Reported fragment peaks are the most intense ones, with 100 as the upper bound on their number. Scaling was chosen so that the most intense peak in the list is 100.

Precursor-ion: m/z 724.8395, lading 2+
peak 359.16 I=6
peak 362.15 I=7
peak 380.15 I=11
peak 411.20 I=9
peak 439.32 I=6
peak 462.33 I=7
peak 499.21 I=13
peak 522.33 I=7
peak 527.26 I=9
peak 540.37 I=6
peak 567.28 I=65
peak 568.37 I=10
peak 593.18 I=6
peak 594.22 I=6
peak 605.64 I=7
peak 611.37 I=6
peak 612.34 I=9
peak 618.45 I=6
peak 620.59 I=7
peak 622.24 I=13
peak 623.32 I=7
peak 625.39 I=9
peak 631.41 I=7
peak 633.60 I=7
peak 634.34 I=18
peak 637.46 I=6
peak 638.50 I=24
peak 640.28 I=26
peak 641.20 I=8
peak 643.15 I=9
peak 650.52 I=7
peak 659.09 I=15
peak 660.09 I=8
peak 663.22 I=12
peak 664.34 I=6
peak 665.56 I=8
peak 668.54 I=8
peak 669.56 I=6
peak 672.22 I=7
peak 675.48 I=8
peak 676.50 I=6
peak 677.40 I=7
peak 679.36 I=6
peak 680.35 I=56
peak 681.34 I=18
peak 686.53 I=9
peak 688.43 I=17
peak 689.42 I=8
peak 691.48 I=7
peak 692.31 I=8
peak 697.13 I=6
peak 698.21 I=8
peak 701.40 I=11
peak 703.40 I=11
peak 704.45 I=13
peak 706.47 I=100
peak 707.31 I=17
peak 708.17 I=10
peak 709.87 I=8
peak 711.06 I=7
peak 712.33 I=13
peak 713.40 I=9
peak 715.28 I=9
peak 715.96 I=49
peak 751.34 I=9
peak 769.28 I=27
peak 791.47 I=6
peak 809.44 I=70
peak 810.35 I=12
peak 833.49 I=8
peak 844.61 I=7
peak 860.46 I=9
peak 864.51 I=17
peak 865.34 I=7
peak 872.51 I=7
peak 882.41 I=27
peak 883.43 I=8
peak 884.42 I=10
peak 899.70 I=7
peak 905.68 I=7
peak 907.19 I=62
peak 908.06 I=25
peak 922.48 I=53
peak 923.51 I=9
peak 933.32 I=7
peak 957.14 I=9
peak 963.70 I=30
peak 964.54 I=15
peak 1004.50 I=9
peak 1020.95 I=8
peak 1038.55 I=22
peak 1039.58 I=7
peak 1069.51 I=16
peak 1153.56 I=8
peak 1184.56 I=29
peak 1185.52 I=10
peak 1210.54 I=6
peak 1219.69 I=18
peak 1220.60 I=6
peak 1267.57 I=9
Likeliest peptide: YTDFLEIRDGGY
Match confidence: 0.99
Modified residues: none
Formula: C66H93N15O22
Calculated monoisotopic mass: 1447.6620 Da
Precursor error: +1.7 ppm
Explained intensity: 47%
Bonds covered: 10 of 11
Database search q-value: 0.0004
From protein: Cubilin (CUBN, O60494)
Protein's organism: Homo sapiens
Neutral mass: 1447.664 Da
Order taken from the database: Y1-T2
Marked peaks:
mz,ion
362.15,b(3)-H2O
380.15,b(3)
411.20,y(4)
499.21,a(4)
527.26,b(4)
567.28,y(5)
568.37,y(5) isotope
612.34,a(5)
622.24,b(5)-H2O
634.34,b(11)++ or y(11)-H2O++
640.28,b(5)
641.20,b(5) isotope
680.35,y(6)
681.34,y(6) isotope
715.96,parent-H2O++
751.34,b(6)-H2O
769.28,b(6)
791.47,y(7)-H2O
809.44,y(7)
810.35,y(7) isotope
864.51,b(7)-H2O
865.34,b(7)-H2O isotope
882.41,b(7)
883.43,b(7) isotope
922.48,y(8)
923.51,y(8) isotope
1038.55,b(8)
1039.58,b(8) isotope
1069.51,y(9)
1153.56,b(9)
1184.56,y(10)
1185.52,y(10) isotope
1210.54,b(10)
1267.57,b(11)

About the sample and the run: Sample organism: Homo sapiens. Sample conditions: method: Orbitrap Fusion Lumos, chymotrypsin digest, CID. The sample was digested using chymotrypsin. Spectra were acquired by CID fragmentation. Low-resolution MS/MS; allow 0.5 m/z on fragment masses.